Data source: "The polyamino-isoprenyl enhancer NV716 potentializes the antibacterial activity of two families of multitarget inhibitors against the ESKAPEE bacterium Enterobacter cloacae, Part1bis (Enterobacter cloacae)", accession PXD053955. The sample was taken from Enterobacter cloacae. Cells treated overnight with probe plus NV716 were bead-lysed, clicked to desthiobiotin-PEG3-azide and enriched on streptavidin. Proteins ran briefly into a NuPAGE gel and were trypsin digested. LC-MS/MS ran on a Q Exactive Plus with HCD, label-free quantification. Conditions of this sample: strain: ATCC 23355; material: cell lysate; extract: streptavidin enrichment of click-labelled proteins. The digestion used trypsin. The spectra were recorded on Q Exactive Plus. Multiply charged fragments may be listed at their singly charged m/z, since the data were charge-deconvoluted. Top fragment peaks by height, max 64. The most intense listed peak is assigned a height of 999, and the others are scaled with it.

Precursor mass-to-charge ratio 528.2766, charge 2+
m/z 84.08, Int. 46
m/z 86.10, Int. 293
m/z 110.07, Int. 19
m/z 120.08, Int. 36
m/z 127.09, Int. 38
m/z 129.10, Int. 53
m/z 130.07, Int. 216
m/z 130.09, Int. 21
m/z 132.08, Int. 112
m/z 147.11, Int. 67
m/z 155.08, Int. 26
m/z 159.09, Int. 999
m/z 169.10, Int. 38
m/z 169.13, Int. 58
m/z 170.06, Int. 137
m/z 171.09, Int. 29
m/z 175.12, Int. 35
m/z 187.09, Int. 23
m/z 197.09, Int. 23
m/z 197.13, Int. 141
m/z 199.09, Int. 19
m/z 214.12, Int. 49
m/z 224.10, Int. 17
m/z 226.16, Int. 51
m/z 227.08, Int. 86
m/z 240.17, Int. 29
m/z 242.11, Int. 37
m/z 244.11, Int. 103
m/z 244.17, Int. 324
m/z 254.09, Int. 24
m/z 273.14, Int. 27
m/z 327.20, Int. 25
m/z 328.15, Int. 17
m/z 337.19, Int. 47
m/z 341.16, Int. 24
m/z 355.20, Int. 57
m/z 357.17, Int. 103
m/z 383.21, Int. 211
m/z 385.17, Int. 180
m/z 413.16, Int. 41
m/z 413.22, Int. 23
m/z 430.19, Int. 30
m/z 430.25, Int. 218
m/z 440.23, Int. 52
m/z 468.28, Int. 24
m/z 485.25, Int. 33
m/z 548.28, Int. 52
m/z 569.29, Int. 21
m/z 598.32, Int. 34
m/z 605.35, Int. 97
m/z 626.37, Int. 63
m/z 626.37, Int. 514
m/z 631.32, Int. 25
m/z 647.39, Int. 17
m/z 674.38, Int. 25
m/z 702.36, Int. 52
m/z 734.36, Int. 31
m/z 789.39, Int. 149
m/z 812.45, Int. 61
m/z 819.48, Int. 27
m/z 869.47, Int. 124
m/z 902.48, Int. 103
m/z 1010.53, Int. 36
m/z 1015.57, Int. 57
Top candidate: WGWPVWPK
Estimated probability: 0.99
Not ruled out: none in contention
Modifications: none
Formula: C56H70N12O9
Monoisotopic mass: 1054.5389 Da
Protein: 4-alpha-glucanotransferase (malQ, A0A7H8UBX3)
Residues: 312-319
Taxon: Enterobacter cloacae
Measured neutral mass: 1054.539 Da
Matched peaks:
147.11 → y1
244.17 → y2
430.25 → y3
626.37 → y5
812.45 → y6
869.47 → y7
244.11 → b2
430.19 → b3
129.10 → y1-H2O
130.09 → y1-NH3
226.16 → y2-H2O
413.22 → y3-NH3
341.16 → int(GWP)
383.21 → int(WPV)
440.23 → int(GWPV)
569.29 → int(WPVW)
84.08 → Imm-K-NH3
159.09 → Imm-W